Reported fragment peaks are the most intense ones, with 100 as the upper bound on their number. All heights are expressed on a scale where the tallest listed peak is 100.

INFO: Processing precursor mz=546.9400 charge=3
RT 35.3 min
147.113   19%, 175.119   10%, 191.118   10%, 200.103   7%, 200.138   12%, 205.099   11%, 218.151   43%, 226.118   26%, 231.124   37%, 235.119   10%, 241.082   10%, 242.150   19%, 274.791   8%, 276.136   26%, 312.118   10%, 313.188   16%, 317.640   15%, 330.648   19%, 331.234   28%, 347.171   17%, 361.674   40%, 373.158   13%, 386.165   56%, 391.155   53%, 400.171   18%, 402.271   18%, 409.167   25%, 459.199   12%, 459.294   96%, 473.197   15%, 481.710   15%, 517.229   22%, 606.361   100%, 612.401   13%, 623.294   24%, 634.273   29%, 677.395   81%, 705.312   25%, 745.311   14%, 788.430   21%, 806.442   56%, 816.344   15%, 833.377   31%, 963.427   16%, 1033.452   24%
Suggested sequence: C(pyrocam)KHPQAQEAFGALAK (medium)
Precursor neutral mass: 1637.798 Da
Fragment matches:
* 147.113 = y_1
* 218.151 = y_2
* 331.234 = y_3
* 402.271 = y_4
* 459.294 = y_5
* 606.361 = y_6
* 677.395 = y_7
* 806.442 = y_8
* 409.167 = b_3
* 634.273 = b_5
* 317.640 = b_5++
* 705.312 = b_6
* 833.377 = b_7
* 481.710 = b_8++
* 1033.452 = b_9
* 517.229 = b_9++
* 200.138 = y_2-H2O
* 788.430 = y_8-H2O
* 391.155 = b_3-H2O
* 816.344 = b_7-NH3
* 473.197 = b_8-NH3++
* 200.103 = internal-QA
* 205.099 = internal-FG
* 226.118 = internal-PQ
* 235.119 = internal-HP
* 242.150 = internal-GAL
* 276.136 = internal-AFG
* 313.188 = internal-GALA
* 347.171 = internal-AFGA

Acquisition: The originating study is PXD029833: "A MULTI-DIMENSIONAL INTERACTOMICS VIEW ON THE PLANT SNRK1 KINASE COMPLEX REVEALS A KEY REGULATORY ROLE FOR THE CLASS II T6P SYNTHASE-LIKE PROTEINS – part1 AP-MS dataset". The sample was sourced from Arabidopsis thaliana. Protease: trypsin.